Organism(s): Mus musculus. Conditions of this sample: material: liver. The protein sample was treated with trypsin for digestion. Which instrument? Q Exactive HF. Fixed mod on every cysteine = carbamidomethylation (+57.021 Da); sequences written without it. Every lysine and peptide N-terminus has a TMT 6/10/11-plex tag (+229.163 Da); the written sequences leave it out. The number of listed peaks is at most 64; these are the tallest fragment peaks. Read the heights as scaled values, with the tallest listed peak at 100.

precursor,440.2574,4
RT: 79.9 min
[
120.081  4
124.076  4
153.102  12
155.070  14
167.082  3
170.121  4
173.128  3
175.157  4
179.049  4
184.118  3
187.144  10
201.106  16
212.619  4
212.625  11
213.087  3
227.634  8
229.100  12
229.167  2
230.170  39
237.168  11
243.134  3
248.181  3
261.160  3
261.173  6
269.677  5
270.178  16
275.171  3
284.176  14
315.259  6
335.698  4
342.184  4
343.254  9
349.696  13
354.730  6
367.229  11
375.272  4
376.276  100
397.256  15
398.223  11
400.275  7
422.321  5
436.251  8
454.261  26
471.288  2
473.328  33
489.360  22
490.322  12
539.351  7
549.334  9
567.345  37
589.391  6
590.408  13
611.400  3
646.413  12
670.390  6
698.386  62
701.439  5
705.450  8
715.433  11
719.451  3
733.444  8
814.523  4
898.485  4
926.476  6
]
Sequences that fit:
1. HSLMPMLETLK (99%)
Modifications: only the fixed ones
Theoretical neutral mass: 1756.9985 Da
Precursor error: +1.1 ppm
Explained intensity: 62%
Source protein: Apolipoprotein A-I (Apoa1, Q00623)
Position in protein: 237-247
Protein's organism: Mus musculus
Observed mass: 1757.000 Da
Residues whose order the peaks leave open: none
Fragment annotation:
- 376.276: y1
- 489.360: y2
- 590.408: y3
- 719.451: y4
- 367.229: b1
- 184.118: b1^2
- 454.261: b2
- 227.634: b2^2
- 567.345: b3
- 284.176: b3^2
- 698.386: b4
- 349.696: b4^2
- 398.223: b5^2
- 926.476: b6
- 701.439: y4-H2O
- 814.523: y5-H2O
- 436.251: b2-H2O
- 549.334: b3-H2O
- 275.171: b3-H2O^2
- 539.351: a3
- 670.390: a4
- 898.485: a6
- 201.106: int MP-CO
- 229.100: int MP
- 243.134: int LE
- 342.184: int LMP
- 230.170: intact tag